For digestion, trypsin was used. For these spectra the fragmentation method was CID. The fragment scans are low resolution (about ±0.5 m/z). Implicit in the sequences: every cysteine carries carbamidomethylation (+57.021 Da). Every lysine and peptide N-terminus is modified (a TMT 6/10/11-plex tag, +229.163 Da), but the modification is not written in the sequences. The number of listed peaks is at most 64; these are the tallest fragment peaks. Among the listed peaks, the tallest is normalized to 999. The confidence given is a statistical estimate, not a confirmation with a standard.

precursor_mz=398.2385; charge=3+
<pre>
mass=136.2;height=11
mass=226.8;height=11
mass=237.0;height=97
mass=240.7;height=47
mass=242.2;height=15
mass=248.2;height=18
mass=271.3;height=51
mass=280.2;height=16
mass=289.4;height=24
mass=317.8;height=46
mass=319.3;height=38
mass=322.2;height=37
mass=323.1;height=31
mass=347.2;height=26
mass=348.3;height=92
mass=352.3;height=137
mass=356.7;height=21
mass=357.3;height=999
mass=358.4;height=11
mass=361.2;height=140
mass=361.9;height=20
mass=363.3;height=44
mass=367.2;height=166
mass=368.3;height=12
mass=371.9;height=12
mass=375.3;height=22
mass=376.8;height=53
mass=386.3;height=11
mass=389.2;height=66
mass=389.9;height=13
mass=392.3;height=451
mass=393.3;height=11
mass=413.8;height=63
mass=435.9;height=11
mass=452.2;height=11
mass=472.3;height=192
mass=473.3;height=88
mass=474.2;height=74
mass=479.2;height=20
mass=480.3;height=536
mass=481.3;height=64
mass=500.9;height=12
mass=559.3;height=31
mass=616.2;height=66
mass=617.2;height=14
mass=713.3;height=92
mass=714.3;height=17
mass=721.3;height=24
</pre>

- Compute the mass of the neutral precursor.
  The expression (m/z − 1.00728) × 3 evaluates to 1191.694 Da.

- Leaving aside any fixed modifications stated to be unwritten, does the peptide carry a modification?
  No modifications to list.

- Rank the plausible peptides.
  HLPGSPSIR
Chance of being right: 0.99

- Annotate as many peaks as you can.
  375.3 is y3 +SIR; 472.3 is y4 +P; 237.0 is y4++; 616.2 is y6 +GS; 713.3 is y7 +P; 357.3 is y7++; 413.8 is y8++ +L; 367.2 is b1 +H; 480.3 is b2 +L; 240.7 is b2++; 289.4 is b3++ +P; 317.8 is b4++ +G; 721.3 is b5 +S; 361.2 is b5++; 348.3 is y7-H2O++; 352.3 is b5-H2O++; 392.3 is parent-H2O+++; 368.3 is b1 13C; 481.3 is b2 13C; 617.2 is y6 13C; 714.3 is y7 13C

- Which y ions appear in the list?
  y3, y4, y6, y7 and y8.

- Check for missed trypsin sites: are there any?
  None present.